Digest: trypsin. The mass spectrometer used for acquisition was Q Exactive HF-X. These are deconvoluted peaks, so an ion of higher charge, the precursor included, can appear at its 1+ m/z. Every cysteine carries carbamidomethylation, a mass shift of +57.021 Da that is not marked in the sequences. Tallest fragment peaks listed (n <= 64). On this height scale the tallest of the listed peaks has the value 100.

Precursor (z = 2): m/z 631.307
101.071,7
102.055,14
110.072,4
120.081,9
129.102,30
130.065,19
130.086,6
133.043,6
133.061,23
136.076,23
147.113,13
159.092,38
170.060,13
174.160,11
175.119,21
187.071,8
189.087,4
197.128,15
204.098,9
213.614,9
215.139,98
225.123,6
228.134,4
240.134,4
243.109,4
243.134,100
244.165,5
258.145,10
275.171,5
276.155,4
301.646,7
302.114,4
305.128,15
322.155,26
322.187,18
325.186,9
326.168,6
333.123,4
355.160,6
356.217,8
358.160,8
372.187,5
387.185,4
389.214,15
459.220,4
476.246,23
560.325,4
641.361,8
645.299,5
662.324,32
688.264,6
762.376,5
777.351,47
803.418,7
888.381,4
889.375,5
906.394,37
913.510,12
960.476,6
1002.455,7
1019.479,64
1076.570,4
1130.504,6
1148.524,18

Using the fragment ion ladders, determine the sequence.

The uncharged mass of the precursor at m/z 631.307 (2+) is 1260.599 Da.

y series | from C-terminus | start H2O + H+ (19.018):
y1 147.113: +128.095 = K
y2 275.171: +128.058 = Q
y3 389.214: +114.043 = N
y4 476.246: +87.032 = S
y5 662.324: +186.078 = W
y6 777.351: +115.027 = D
y7 906.394: +129.043 = E
y8 1019.479: +113.085 = L/I
y9 1148.524: +129.045 = E
Last y ion to whole peptide (MH+): 113.08 = L/I

b ions: N-terminus first, starting mass one proton (1.007):
b2 243.134: +242.127 = a mass that would fit E + L/I, or K + N
b3 356.217: +113.083 = L/I

Calculated mass 1260.599 Da; matched peptide IELEDWSNQK. The masses do not tell L from I, so that choice is not read from the ladders.

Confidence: 99%
Peak assignments:
mz,ion
243.134,b2
215.139,a2
1019.479,y8
777.351,y6
159.092,immonium W
906.394,y7
662.324,y5
129.102,y1-H2O
476.246,y4
1148.524,y9
389.214,y3
102.055,immonium E
147.113,y1
258.145,y2-NH3
358.160,int(LED)
356.217,b3
1002.455,y8-NH3
101.071,immonium Q
1130.504,y9-H2O
225.123,b2-H2O
130.086,y1-NH3
372.187,y3-NH3
275.171,y2
645.299,y5-NH3
889.375,y7-NH3
243.109,int(NQ)
459.220,y4-NH3
888.381,y7-H2O
302.114,int(DW)